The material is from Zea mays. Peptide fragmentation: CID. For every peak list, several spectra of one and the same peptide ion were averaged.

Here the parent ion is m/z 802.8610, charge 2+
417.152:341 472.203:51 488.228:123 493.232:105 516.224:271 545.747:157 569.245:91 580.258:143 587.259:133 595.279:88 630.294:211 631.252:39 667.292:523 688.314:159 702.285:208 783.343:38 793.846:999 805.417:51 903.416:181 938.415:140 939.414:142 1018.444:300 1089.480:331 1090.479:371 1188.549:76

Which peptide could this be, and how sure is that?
{"ETDAVADVHSSGSSSR": "99%"}

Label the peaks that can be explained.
{"y5": 493.232, "y6": 580.258, "y7": 667.292, "y9": 903.416, "y10": 1018.444, "y11": 1089.480, "y12": 1188.549, "y13²⁺": 630.294, "b4": 417.152, "b5": 516.224, "b6": 587.259, "b7": 702.285, "b9": 938.415, "b6-H2O": 569.245, "b8-H2O": 783.343, "a5": 488.228, "parent-H2O²⁺": 793.846, "b9 M+1": 939.414, "y11 M+1": 1090.479}

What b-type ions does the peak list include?
b4, b5, b6, b7 and b9.

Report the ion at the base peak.
The m/z 793.846 peak is parent-H2O²⁺, meaning the whole peptide after loss of water.